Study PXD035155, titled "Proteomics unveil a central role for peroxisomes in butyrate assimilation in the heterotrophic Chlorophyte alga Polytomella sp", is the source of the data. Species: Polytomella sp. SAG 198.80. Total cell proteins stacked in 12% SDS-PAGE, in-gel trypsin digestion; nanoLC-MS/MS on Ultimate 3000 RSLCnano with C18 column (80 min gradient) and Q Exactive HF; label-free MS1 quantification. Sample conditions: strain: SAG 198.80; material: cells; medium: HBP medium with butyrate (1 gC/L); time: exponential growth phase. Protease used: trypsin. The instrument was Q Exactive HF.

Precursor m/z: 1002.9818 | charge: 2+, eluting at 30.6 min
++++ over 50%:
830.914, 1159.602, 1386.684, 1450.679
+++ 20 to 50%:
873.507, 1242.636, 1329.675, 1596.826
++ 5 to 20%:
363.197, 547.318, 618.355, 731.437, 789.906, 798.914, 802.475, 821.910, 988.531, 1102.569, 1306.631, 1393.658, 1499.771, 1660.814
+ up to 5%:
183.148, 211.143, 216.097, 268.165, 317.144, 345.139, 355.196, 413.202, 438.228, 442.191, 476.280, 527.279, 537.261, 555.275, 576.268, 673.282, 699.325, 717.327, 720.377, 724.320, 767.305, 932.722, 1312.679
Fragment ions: 363.197 is y3; 476.280 is y4; 547.318 is y5; 618.355 is y6; 731.437 is y7; 802.475 is y8; 873.507 is y9; 988.531 is y10; 1102.569 is y11; 1159.602 is y12; 1306.631 is y13; 1393.658 is y14; 1450.679 is y15; 1660.814 is y17; 830.914 is y17^2+; 216.097 is b3; 345.139 is b4; 442.191 is b5; 555.275 is b6; 699.325 is b8; 1242.636 is y13-CH4SO; 1329.675 is y14-CH4SO; 1386.684 is y15-CH4SO; 717.327 is y15-NH3^2+; 1499.771 is y16-CH4SO; 1596.826 is y17-CH4SO; 798.914 is y17-CH4SO^2+; 821.910 is y17-H2O^2+; 537.261 is b6-H2O; 317.144 is a4; 527.279 is a6; 183.148 is internal PL-CO; 211.143 is internal PL; 268.165 is internal PLG; 355.196 is internal PLGS
Possible sequences:
* TGGEPLGSM[Oxidation]GNDAALAALSTR (prob. 0.99)
Chemical formula: C81H137N25O32S; Error: -4.6 ppm; Cleavages seen: 16 of 20; Order taken from the database: T1-G3, S19-R21